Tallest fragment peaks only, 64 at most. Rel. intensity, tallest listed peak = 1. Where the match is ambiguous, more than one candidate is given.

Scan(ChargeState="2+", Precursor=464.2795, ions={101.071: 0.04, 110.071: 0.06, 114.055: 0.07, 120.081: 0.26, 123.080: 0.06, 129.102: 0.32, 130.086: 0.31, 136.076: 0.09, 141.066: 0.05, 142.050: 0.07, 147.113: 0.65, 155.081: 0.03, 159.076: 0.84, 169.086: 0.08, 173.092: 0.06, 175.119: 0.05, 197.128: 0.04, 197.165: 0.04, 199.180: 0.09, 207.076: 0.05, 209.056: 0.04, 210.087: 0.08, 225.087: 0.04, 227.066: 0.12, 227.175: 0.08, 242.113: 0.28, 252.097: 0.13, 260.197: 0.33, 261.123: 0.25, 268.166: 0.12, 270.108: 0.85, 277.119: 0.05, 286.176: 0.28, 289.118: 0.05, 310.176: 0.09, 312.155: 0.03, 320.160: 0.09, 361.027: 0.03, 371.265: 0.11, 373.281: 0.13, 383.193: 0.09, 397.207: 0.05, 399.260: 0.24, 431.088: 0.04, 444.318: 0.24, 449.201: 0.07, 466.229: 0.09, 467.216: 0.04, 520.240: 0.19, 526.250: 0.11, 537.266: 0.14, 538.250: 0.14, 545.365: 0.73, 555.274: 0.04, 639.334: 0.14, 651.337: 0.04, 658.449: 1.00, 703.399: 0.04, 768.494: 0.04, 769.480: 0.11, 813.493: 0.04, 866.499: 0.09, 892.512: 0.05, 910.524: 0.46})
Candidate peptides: {"(+26)-DQLTALIK": "90%"}
Monoisotopic mass: 926.5437 Da | Backbone bonds with an ion: 7 of 7 | Measured neutral mass: 926.544 Da
Fragment matches: 101.071 = Imm-Q | 114.055 = a_1+ | 129.102 = y_1-H2O+ | 130.086 = y_1-NH3+ | 142.050 = b_1+ | 147.113 = y_1+ | 155.081 = int TA-H2O | 173.092 = int TA | 199.180 = int LI-CO | 227.175 = int LI | 242.113 = a_2+ | 252.097 = b_2-H2O+ | 260.197 = y_2+ | 268.166 = int LTA-H2O | 270.108 = b_2+ | 286.176 = int LTA | 373.281 = y_3+ | 383.193 = b_3+ | 399.260 = int LTAL | 444.318 = y_4+ | 466.229 = b_4-H2O+ | 467.216 = b_4-NH3+ | 537.266 = b_5-H2O+ | 538.250 = b_5-NH3+ | 545.365 = y_5+ | 555.274 = b_5+ | 651.337 = b_6-NH3+ | 658.449 = y_6+ | 768.494 = y_7-H2O+ | 769.480 = y_7-NH3+

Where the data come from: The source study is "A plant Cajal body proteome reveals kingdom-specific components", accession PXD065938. Source species: Nicotiana benthamiana. Experimental condition: material: leaf nuclear fractions and isolated Cajal bodies; extract: fluorescence-activated sorted nuclei and particles, crosslink reversed; method: label-free, Orbitrap Exploris 480, top20 HCD; pooled peak list. Cleavage enzyme: trypsin. Fragment peaks have been charge-reduced to 1+ wherever their charge could be determined.